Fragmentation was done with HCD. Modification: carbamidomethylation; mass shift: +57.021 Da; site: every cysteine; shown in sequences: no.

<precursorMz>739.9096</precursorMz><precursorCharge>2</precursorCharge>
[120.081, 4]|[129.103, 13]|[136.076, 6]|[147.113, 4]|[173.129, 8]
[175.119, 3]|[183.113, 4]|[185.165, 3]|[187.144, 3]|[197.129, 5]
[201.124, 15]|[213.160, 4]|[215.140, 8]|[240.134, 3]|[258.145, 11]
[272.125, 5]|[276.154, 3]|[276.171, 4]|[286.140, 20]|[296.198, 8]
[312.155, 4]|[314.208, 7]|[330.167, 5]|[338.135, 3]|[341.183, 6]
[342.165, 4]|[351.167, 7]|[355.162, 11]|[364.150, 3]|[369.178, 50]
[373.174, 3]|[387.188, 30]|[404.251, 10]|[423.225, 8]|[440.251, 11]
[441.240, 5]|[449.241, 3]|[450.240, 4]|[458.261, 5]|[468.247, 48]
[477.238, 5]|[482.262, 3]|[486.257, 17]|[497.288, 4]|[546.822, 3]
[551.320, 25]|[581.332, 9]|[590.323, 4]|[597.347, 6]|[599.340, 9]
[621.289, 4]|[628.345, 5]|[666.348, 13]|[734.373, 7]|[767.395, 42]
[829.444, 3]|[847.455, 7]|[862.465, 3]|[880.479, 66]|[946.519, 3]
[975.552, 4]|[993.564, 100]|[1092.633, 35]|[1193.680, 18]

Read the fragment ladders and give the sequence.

With a charge of 2+, the precursor at m/z 739.9096 amounts to 1477.805 Da as a neutral molecule.

From the C-terminus, the y series, with water plus one proton (19.018) as its origin:
y1 147.113: +128.095 = K
y2 276.154: +129.041 = E
y3 404.251: +128.097 = K
y4 551.320: +147.069 = F
y5 666.348: +115.028 = D
y6 767.395: +101.047 = T
y7 880.479: +113.084 = L/I
y8 993.564: +113.085 = L/I
y9 1092.633: +99.069 = V
y10 1193.680: +101.047 = T
Step from the last y ion to MH+: 285.13 = a gap that may be E + R, or V + W (this step gives no order)

In the b series, reading runs from the N-terminus and begins at a proton (1.007):
b 286.140: +285.133 = a gap that may be E + R, or V + W (this step gives no order)
b 387.188: +101.048 = T
b 486.257: +99.069 = V
b 599.340: +113.083 = L/I

What the steps support is [gap 285.133]TVLLTDFKEK; they leave the rest open. L stands for leucine or isoleucine, which have the same mass.

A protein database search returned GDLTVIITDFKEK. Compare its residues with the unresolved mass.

GDL accounts for the 285.133 gap (calc. 285.132).
Whole peptide: calculated 1477.803 Da, measured 1477.805.

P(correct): 99%
Ion assignments: y8 = 993.564 | y7 = 880.479 | b4-H2O = 369.178 | b5-H2O = 468.247 | y6 = 767.395 | y9 = 1092.633 | b4 = 387.188 | y4 = 551.320 | b3 = 286.140 | y10 = 1193.680 | b5 = 486.257 | internal TV = 201.124 | y5 = 666.348 | y1-H2O = 129.103 | a3 = 258.145 | y3 = 404.251 | b6-H2O = 581.332 | b6 = 599.340 | internal TV-CO = 173.129 | internal LT = 215.140 | internal LTV-H2O = 296.198 | internal LTV = 314.208 | y10++ = 597.347 | internal LT-H2O = 197.129 | internal DLT = 330.167 | internal ITDF = 477.238 | a5 = 458.261 | y8++ = 497.288 | internal DLT-H2O = 312.155 | y1 = 147.113 | immonium F = 120.081 | internal FK = 276.171 | y8-H2O = 975.552 | internal TV-H2O = 183.113 | internal VI = 213.160 | internal LT-CO = 187.144 | y9++ = 546.822 | y7-H2O = 862.465 | y2 = 276.154 | internal VI-CO = 185.165 | internal TDF = 364.150